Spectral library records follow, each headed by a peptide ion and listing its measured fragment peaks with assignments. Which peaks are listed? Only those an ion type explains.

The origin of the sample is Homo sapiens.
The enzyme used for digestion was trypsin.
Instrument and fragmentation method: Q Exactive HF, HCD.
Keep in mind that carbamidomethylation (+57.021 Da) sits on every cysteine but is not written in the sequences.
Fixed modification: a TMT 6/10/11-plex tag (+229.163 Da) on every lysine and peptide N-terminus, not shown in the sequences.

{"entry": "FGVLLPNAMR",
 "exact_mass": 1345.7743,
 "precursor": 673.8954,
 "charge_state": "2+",
 "msms": {"112.087": [377, "imm(R-17)"],"120.081": [1936, "imm(F)"],"158.092": [824, "y1-17"],"175.119": [3174, "y1"],"184.108": [594, "int(PN-28)"],"211.144": [338, "int(LP)"],"212.103": [2377, "int(PN)"],"230.170": [10000, "intact tag"],"270.181": [657, "int(GVL)"],"283.140": [2537, "int(PNA)"],"289.133": [598, "y2-17"],"349.244": [1108, "a1"],"360.170": [489, "y3-17"],"377.239": [1053, "b1"],"414.181": [539, "int(PNAM)"],"434.260": [2546, "b2"],"474.213": [497, "y4-17"],"505.334": [1664, "a3"],"533.329": [4685, "b3"],"571.266": [1573, "y5-17"],"588.292": [1572, "y5"],"618.418": [444, "a4"],"646.413": [6035, "b4"],"701.376": [418, "y6"],"731.503": [562, "a5"],"759.496": [3088, "b5"],"814.461": [831, "y7"],"970.548": [1481, "y9"]}}
Chance of being right: 99%

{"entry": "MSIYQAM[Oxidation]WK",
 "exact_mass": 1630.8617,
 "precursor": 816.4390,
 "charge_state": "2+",
 "msms": {"136.076": [1108, "imm(Y)"],"159.092": [335, "imm(W)"],"230.170": [10000, "intact tag"],"333.216": [579, "a1"],"361.210": [1143, "b1"],"376.275": [2976, "y1"],"420.247": [524, "a2"],"448.242": [2100, "b2"],"533.332": [966, "a3"],"561.327": [1094, "b3"],"562.355": [1088, "y2"],"645.392": [1000, "y3-64"],"716.430": [949, "y4-64"],"724.391": [1208, "b4"],"784.439": [1076, "precursor-64^2"],"824.453": [323, "a5"],"852.449": [1480, "b5"],"923.484": [990, "b6"],"1006.522": [622, "b7-64"],"1007.549": [590, "y6-64"]}}
Chance of being right: 99%

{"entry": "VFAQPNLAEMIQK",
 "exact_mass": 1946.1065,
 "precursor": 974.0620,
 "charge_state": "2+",
 "msms": {"120.081": [1541, "imm(F)"],"230.170": [10000, "intact tag"],"301.244": [2372, "a1"],"325.187": [611, "int(PNL)"],"329.238": [3157, "b1"],"376.276": [2860, "y1"],"448.312": [700, "a2"],"476.307": [2996, "b2"],"487.308": [326, "y2-17"],"504.334": [1603, "y2"],"519.350": [800, "a3"],"547.345": [2572, "b3"],"617.419": [575, "y3"],"647.406": [1093, "a4"],"656.308": [350, "int(PNLAEM)"],"675.402": [2785, "b4"],"748.459": [809, "y4"],"877.501": [675, "y5"],"886.499": [593, "b6"],"948.541": [499, "y6"],"1175.661": [310, "y8"],"1199.660": [334, "b9"],"1272.718": [1046, "y9"]}}
Chance of being right: 99%

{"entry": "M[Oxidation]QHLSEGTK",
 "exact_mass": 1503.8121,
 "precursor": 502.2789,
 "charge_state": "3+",
 "msms": {"110.072": [9731, "imm(H)"],"230.170": [10000, "intact tag"],"321.665": [1277, "b3^2"],"376.276": [5390, "y1"],"377.206": [1435, "b1"],"441.266": [6343, "b2-64"],"477.323": [998, "y2"],"505.264": [3209, "b2"],"534.345": [4053, "y3"],"578.325": [3923, "b3-64"],"614.329": [466, "a3"],"642.323": [1733, "b3"],"645.379": [874, "y4-18"],"663.388": [2020, "y4"],"732.408": [572, "y5-18"],"750.419": [5395, "y5"],"863.504": [848, "y6"]}}
Chance of being right: 99%

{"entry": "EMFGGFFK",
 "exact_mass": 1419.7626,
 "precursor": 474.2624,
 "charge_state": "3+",
 "msms": {"120.081": [10000, "imm(F)"],"230.170": [1919, "intact tag"],"331.218": [543, "a1"],"359.213": [1976, "b1"],"376.276": [3374, "y1"],"462.258": [532, "a2"],"490.253": [1946, "b2"],"523.344": [2087, "y2"],"531.788": [134, "y7^2"],"609.327": [378, "a3"],"637.322": [586, "b3"],"670.414": [102, "y3"],"694.343": [1174, "b4"],"723.370": [448, "a5"],"751.365": [1157, "b5"]}}
Chance of being right: 99%